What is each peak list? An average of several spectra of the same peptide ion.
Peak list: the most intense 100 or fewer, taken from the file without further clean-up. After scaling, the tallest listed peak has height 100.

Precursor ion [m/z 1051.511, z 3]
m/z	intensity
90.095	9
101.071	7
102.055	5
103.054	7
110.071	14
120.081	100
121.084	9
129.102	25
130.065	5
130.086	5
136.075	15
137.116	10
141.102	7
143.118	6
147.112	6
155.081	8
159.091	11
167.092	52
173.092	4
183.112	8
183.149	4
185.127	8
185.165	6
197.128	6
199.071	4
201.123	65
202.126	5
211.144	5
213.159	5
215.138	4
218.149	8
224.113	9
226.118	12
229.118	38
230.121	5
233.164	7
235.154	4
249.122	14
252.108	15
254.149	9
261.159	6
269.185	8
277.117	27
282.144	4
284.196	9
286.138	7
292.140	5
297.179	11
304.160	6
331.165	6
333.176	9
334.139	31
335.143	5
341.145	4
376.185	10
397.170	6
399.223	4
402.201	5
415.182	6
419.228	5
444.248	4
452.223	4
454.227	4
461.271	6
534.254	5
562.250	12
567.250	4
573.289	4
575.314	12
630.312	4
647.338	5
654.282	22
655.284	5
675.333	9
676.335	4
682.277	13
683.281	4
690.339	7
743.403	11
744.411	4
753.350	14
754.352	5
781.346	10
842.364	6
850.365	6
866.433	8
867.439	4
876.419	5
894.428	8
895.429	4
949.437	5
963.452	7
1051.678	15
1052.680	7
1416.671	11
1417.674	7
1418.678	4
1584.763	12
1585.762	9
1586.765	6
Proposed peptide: DLFEGLLVSDLDGH[+57.0215]PAPGVAESWDNKDAK - 65%; or DLFEGLLVSD[+57.0215]LDGHPAPGVAESWDNKDAK - 15%; or DLFEGLLVSDLD[+57.0215]GHPAPGVAESWDNKDAK - 15%
Too few site-determining ions to place the modification firmly.
Species: Escherichia coli
Peak identities, taking the likeliest candidate:
147.112 y1
218.149 y2
333.176 y3
167.092 y3^2
461.271 y4
575.314 y5
690.339 y6
876.419 y7
963.452 y8
1416.671 y13
1584.763 y15
229.118 b2
376.185 b3
562.250 b5
675.333 b6
129.102 y1-18
130.086 y1-17
444.248 y4-17
201.123 a2
534.254 a5
647.338 a6
155.081 internal PG
185.165 internal LV-28
213.159 internal LV
224.113 internal GH[+57.0215]-28
226.118 internal APG
233.164 internal LF-28
249.122 internal FE-28
252.108 internal GH[+57.0215]
254.149 internal PGV
261.159 internal LF
277.117 internal FE
284.196 internal GLL
286.138 internal LDG
292.140 internal H[+57.0215]P
334.139 internal FEG
454.227 internal PGVAE
102.055 imm. E
110.071 imm. H
120.081 imm. F
159.091 imm. W
121.084 imm. F isotope
202.126 a2 isotope
230.121 b2 isotope
335.143 internal FEG isotope
676.335 b6 isotope
1417.674 y13 isotope
1418.678 y13 2nd isotope
1585.762 y15 isotope
1586.765 y15 2nd isotope

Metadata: The sample is from Escherichia coli. Method used for fragmentation: HCD.